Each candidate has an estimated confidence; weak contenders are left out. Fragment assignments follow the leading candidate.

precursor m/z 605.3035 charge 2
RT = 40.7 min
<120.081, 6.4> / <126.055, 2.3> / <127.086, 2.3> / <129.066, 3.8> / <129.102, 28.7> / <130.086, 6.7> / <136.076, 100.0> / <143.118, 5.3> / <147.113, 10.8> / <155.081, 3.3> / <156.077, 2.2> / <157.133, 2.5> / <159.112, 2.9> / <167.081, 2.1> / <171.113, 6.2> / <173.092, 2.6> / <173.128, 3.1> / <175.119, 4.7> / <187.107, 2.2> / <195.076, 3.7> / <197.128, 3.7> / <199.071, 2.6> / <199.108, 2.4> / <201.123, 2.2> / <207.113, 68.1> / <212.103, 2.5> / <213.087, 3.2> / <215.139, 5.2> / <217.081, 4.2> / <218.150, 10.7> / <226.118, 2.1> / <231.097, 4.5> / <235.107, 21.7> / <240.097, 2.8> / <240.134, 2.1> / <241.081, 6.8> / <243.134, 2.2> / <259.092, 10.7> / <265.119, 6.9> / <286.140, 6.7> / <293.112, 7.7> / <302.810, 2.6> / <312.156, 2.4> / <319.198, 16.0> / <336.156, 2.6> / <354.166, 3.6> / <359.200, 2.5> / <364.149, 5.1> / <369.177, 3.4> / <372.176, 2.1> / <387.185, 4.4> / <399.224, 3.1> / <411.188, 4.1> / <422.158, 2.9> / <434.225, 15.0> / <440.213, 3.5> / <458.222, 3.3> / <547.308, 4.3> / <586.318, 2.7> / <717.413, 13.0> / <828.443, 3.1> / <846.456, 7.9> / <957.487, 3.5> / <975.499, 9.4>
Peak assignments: 147.113 (y1 +K) | 218.150 (y2 +A) | 319.198 (y3 +T) | 434.225 (y4 +D) | 547.308 (y5 +L) | 717.413 (y7 +IG) | 846.456 (y8 +E) | 975.499 (y9 +E) | 235.107 (b2 +AY) | 364.149 (b3 +E) | 129.102 (y1-H2O) | 130.086 (y1-NH3) | 201.123 (y2-NH3) | 586.318 (y6-H2O) | 828.443 (y8-H2O) | 957.487 (y9-H2O) | 207.113 (a2) | 336.156 (a3) | 143.118 (internal IG-CO) | 155.081 (internal TA-H2O) | 171.113 (internal IG) | 173.092 (internal TA) | 199.071 (internal DT-H2O) | 215.139 (internal EI-CO) | 217.081 (internal DT) | 231.097 (internal EE-CO) | 241.081 (internal EE-H2O) | 243.134 (internal EI) | 259.092 (internal EE) | 265.119 (internal YE-CO) | 286.140 (internal GLD) | 293.112 (internal YE) | 354.166 (internal EEI-H2O) | 372.176 (internal EEI) | 387.185 (internal GLDT) | 399.224 (internal IGLD) | 422.158 (internal YEE) | 136.076 (imm Y)
Possible sequences: {"AYEEIGLDTAK": "confident"}
PTMs: none; Monoisotopic mass: 1208.5925 Da; Intensity explained: 84%; Backbone bonds with an ion: 8 of 10; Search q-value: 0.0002; Neutral mass: 1208.592 Da; Residues whose order the peaks leave open: A1-Y2, I5-G6

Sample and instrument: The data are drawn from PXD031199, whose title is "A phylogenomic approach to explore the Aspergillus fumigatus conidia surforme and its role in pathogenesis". Recorded for this sample: material: conidial surface peptides (trypsin shaving); medium: potato dextrose agar. Enzyme: trypsin. The experiment used Q Exactive HF as its mass spectrometer.